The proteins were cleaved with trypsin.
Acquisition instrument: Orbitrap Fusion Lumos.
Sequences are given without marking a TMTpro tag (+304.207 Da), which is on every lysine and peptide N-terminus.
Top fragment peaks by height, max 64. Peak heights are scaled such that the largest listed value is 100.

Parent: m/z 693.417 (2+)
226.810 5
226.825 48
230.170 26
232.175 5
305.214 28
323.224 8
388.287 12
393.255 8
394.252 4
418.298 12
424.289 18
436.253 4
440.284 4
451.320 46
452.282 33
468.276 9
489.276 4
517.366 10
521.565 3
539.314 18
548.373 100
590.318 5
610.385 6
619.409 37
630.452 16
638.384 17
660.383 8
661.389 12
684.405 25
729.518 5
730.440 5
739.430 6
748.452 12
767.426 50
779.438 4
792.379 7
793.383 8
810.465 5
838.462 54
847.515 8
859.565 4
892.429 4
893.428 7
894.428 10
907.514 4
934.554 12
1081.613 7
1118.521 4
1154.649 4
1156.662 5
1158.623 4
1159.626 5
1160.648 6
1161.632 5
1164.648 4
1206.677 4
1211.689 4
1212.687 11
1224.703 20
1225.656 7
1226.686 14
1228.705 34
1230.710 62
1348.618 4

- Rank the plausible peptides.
  FSVEAPK
How sure: 99%

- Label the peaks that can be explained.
  305.214 -> intact tag; 424.289 -> a1; 451.320 -> y1; 452.282 -> b1; 539.314 -> b2; 548.373 -> y2; 610.385 -> a3; 619.409 -> y3; 638.384 -> b3; 684.405 -> p-H2O^2; 730.440 -> y4-H2O; 739.430 -> a4; 748.452 -> y4; 767.426 -> b4; 810.465 -> a5; 838.462 -> b5; 847.515 -> y5; 934.554 -> y6
Apparently also in the isolation window: IVLVETSHTGNMGSVAR (3+), giving 489.276 -> y5; 517.366 -> b2; 630.452 -> b3; 729.518 -> b4; 892.429 -> y9